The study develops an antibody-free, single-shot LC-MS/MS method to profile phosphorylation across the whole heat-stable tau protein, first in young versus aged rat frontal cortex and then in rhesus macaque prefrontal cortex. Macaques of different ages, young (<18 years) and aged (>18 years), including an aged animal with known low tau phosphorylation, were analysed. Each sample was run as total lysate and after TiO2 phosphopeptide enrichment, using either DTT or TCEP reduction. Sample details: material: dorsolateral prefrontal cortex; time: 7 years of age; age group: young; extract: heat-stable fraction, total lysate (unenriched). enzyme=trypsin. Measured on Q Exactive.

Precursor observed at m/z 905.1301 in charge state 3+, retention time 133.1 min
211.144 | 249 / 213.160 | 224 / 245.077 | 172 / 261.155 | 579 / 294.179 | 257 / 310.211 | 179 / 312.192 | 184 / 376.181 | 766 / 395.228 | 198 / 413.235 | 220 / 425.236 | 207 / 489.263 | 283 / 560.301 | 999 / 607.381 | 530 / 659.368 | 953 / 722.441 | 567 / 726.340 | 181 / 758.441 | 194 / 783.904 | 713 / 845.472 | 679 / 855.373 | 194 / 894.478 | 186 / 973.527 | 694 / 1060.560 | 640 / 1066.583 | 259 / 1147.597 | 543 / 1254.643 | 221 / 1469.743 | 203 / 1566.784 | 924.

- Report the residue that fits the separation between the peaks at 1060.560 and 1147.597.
  Observed 87.037, residue mass 87.032, matched to serine (S).

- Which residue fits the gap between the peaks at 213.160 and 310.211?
  Delta = 97.051; match: proline (P) (residue mass 97.053).

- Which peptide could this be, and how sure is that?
  VLPLTTPLVDGEDESSSGASVVAIDNK (0.99)

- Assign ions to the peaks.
  261.155 (y_2 +NK); 376.181 (y_3 +D); 489.263 (y_4 +I); 560.301 (y_5 +A); 659.368 (y_6 +V); 758.441 (y_7 +V); 845.472 (y_8 +S); 973.527 (y_10 +GA); 1060.560 (y_11 +S); 1147.597 (y_12 +S); 213.160 (b_2 +VL); 310.211 (b_3 +P); 722.441 (b_7); 1566.784 (b_15); 607.381 (b_6-H2O); 211.144 (int LP); 245.077 (int ED); 294.179 (int PLT-H2O); 312.192 (int PLT); 413.235 (int PLTT); 425.236 (int PLVD)

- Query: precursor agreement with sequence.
  The theoretical value, m/z 905.1308, yields a relative error of -0.8 ppm.

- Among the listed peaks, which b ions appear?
  b2, b3, b7 and b15.

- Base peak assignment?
  m/z 560.301 is y_5: the last 5 residues (AIDNK), charge 1+.

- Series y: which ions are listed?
  y2, y3, y4, y5, y6, y7, y8, y10, y11 and y12.